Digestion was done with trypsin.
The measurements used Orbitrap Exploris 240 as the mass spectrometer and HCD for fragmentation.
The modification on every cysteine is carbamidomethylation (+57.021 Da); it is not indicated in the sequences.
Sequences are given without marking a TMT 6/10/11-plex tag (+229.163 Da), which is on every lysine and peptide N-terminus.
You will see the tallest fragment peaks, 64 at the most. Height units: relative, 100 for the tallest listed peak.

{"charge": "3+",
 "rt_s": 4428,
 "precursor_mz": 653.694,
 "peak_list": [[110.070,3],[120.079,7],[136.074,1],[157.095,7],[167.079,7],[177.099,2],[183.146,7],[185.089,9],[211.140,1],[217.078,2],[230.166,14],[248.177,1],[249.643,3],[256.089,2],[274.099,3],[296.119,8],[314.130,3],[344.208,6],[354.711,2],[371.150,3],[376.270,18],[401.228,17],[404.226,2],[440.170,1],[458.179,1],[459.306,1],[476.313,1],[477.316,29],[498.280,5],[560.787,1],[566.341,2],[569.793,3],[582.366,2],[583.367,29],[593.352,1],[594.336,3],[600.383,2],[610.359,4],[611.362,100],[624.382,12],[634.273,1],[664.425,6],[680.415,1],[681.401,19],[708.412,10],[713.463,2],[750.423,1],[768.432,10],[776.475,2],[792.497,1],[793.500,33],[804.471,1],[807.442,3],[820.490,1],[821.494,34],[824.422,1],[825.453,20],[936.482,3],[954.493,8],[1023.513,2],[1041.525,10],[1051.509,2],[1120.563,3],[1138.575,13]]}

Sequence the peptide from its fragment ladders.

With a charge of 3+, the precursor at m/z 653.694 amounts to 1958.060 Da as a neutral molecule.

The y series goes from the C-terminus, and its starting value is water plus a proton (19.018):
y1 376.270: +357.252 = K(+229.16)
y2 477.316: +101.046 = T
y3 624.382: +147.066 = F
y4 681.401: +57.019 = G
y5 768.432: +87.031 = S
y6 825.453: +57.021 = G
y7 954.493: +129.040 = E
y8 1041.525: +87.032 = S
y9 1138.575: +97.050 = P
Last y ion to whole peptide (MH+): 820.49 = a gap (residues unknown)

Reading from the N-terminal end, the b series starts at a proton (1.007):
b1 344.208: +343.201 = N with the terminal +229.16
b2 401.228: +57.020 = G
b3 498.280: +97.052 = P
b4 611.362: +113.082 = L/I
b5 708.412: +97.050 = P
b6 821.494: +113.082 = L/I

The spectrum matches NGPLPIPSEGSGFTK, whose calculated mass is 1958.088 Da. These steps cannot tell L from I.

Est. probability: 99%
Fragment annotation: 120.079: imm F; 157.095: internal PS-CO; 167.079: internal PS-H2O; 183.146: internal PL-CO; 185.089: internal PS; 211.140: internal PL; 217.078: internal SE; 230.166: whole tag; 256.089: internal SEG-H2O; 274.099: internal SEG; 296.119: internal PSE-H2O; 314.130: internal PSE; 344.208: b1; 371.150: internal PSEG; 376.270: y1; 401.228: b2; 404.226: y6-H2O^2+; 458.179: internal PSEGS; 459.306: y2-H2O; 477.316: y2; 498.280: b3; 560.787: y9-H2O^2+; 569.793: y9^2+; 583.367: a4; 593.352: b4-H2O; 594.336: b4-NH3; 611.362: b4; 624.382: y3; 680.415: a5; 681.401: y4; 708.412: b5; 750.423: y5-H2O; 768.432: y5; 793.500: a6; 804.471: b6-NH3; 807.442: y6-H2O; 821.494: b6; 825.453: y6; 936.482: y7-H2O; 954.493: y7; 1023.513: y8-H2O; 1041.525: y8; 1120.563: y9-H2O; 1138.575: y9